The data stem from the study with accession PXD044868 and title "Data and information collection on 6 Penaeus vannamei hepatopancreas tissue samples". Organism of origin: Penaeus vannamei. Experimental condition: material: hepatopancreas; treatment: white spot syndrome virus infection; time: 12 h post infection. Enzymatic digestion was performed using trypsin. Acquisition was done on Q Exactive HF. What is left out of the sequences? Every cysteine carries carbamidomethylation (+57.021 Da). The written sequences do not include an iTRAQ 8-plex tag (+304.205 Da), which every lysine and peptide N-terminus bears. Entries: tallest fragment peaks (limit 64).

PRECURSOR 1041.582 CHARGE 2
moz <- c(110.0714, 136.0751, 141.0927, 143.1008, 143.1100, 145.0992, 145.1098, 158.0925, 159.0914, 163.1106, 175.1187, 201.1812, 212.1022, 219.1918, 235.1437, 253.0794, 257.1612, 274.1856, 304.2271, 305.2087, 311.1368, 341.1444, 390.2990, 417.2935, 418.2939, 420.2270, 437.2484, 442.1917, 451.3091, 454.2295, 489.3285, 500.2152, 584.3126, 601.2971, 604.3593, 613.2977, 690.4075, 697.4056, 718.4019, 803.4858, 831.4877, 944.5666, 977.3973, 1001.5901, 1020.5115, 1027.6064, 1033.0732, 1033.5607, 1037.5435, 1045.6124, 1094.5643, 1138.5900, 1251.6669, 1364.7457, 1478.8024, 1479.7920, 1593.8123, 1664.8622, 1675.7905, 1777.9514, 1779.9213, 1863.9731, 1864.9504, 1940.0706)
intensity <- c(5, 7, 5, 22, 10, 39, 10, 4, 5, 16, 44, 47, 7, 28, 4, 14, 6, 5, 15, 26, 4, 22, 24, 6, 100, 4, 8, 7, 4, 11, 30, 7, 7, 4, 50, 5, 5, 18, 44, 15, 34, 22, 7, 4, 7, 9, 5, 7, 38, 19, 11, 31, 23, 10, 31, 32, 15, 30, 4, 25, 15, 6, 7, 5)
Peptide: LADNLITPNELFYVR (firm)
Molecular formula: C89[13C]7H152N23[15N]O27; Theoretical neutral mass: 2081.1464 Da; Bond coverage: 12 of 14; Observed mass: 2081.149 Da
Peak labels: 418.29 [b1]; 604.36 [b3]; 718.40 [b4]; 175.12 [y1]; 1037.54 [y8]; 831.49 [b5]; 1478.80 [y12]; 1138.59 [y9]; 489.33 [b2]; 1664.86 [y14]; 305.21 [intact tag]; 390.30 [a1]; 1251.67 [y10]; 341.14 [internal-PNE]; 944.57 [b6]; 1045.61 [b7]; 697.41 [y5]; 1593.81 [y13]; 803.49 [a5]; 454.23 [internal-PNEL]; 1364.75 [y11]; 1027.61 [b7-18]; 437.25 [y3]; 1020.51 [y8-17]; 584.31 [y4]; 442.19 [internal-TPNE]; 212.10 [internal-PN]; 136.08 [imm Y]; 257.16 [y2-17]; 1033.07 [prec-17^2+]; 690.41 [a4]; 274.19 [y2]; 158.09 [y1-17]; 601.30 [internal-PNELF]; 311.14 [internal-FY]; 420.23 [y3-17]